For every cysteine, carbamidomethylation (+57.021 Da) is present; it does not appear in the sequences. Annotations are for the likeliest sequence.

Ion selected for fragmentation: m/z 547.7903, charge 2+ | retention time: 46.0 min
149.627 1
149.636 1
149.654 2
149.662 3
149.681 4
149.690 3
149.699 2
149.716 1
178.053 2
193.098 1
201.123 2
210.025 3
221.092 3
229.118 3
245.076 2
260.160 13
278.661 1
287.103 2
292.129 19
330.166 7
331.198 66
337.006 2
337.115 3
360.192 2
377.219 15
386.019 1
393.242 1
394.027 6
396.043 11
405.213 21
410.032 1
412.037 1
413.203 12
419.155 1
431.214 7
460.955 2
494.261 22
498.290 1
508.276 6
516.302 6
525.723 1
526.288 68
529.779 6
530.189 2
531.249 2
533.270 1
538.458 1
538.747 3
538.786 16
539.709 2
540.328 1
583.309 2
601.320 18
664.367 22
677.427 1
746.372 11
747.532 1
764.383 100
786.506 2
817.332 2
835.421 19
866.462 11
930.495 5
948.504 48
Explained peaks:
193.098	internal GY-CO
201.123	a2
221.092	internal GY
229.118	b2
260.160	y2
292.129	internal GYA
330.166	b3
331.198	y3
405.213	internal LGYA
413.203	b4-H2O
431.214	b4
494.261	y4
526.288	b5-H2O
538.786	p-H2O++
583.309	b6-H2O
601.320	b6
664.367	y6
746.372	b7-H2O
764.383	b7
835.421	b8
866.462	y8
930.495	b9-H2O
948.504	b9
Sequence: DITTLGYAIQ
Est. probability: 99%
Also possible: none in contention
Elemental formula: C49H79N11O17 | Calculated monoisotopic mass: 1093.5655 Da | Precursor error: +0.5 ppm | Matched intensity: 81% | Peptide ends: one end was not made by the enzyme

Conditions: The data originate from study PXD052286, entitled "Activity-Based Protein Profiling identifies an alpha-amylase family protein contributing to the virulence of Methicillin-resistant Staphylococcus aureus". Sample origin: Staphylococcus aureus. Sample details: strain: USA300 JE2; material: cells; medium: tryptic soy agar with 100 mM MgCl2; time: 24 h growth; extract: streptavidin enrichment of probe-labelled proteins. The digest was prepared with trypsin. Instrument: LTQ Orbitrap; fragmentation: CID.